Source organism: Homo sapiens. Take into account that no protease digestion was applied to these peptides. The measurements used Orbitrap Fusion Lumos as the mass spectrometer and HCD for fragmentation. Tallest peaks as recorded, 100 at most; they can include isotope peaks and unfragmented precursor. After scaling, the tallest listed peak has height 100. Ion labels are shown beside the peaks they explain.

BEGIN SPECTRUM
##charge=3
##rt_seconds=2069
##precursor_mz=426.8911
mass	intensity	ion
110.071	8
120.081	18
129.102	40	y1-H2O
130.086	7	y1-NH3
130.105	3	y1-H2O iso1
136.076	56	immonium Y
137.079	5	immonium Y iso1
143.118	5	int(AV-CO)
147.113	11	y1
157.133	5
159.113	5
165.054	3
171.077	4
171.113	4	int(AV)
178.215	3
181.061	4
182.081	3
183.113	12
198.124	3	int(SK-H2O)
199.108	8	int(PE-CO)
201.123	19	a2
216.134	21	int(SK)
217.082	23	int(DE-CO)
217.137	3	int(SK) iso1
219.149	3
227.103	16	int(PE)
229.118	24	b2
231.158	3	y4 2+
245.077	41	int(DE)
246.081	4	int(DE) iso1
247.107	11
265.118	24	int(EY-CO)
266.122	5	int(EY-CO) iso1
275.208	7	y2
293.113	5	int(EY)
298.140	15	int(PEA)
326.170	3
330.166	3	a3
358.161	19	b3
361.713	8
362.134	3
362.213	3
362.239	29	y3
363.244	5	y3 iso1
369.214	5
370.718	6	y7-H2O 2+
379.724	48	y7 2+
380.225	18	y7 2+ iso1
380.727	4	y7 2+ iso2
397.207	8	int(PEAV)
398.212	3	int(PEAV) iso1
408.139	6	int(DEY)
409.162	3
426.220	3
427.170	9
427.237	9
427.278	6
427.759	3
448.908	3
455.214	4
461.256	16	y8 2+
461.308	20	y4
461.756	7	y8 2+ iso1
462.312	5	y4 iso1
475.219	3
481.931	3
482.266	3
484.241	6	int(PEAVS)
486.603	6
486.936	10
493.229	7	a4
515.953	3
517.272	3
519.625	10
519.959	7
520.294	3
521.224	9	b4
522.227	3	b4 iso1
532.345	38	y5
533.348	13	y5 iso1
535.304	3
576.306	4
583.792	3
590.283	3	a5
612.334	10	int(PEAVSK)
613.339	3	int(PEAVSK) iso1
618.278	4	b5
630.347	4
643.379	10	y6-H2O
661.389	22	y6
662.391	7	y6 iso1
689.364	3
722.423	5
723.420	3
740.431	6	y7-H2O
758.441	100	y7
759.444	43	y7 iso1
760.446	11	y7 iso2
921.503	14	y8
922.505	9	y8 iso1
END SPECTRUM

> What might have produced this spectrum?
{"LDEYPEAVSKK": 0.99}